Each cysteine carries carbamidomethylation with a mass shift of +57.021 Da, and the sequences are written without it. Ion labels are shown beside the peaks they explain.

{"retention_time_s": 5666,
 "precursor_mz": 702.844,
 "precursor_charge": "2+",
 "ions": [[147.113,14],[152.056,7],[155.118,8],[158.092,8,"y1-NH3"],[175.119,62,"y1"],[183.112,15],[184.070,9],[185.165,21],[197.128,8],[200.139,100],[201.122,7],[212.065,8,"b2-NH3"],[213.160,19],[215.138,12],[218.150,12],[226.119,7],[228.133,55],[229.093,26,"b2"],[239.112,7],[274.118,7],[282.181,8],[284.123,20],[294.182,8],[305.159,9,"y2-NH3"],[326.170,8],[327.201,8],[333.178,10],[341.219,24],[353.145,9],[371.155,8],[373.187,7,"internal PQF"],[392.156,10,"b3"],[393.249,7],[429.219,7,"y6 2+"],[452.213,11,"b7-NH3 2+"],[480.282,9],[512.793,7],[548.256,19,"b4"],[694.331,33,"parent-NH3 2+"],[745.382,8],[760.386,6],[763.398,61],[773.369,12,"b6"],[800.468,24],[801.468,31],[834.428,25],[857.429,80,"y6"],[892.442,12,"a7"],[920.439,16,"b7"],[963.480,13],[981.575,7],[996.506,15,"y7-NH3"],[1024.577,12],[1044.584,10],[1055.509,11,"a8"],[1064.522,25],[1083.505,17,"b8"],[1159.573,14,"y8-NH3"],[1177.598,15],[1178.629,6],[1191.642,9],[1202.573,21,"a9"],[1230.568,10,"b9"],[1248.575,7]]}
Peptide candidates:
1) NNYRPQFYFR 0.99
Modified residues: none
Theoretical neutral mass: 1403.6735 Da
Intensity explained: 37%
Bond coverage: 7 of 9
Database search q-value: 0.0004
Taxon: Cupriavidus metallidurans
Neutral mass: 1403.673 Da
Stretches of unproven order: P5-Q6

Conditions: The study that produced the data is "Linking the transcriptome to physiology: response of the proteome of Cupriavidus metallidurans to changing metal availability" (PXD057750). Organism: Cupriavidus metallidurans CH34. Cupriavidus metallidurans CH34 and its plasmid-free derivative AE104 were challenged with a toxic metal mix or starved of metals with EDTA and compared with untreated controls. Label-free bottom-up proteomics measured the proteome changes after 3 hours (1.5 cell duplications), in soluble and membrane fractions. Sample conditions: medium: Tris-buffered mineral salt medium with sodium gluconate. Cleavage enzyme: trypsin. The instrument in this experiment was Orbitrap Exploris 480; ions were fragmented by HCD.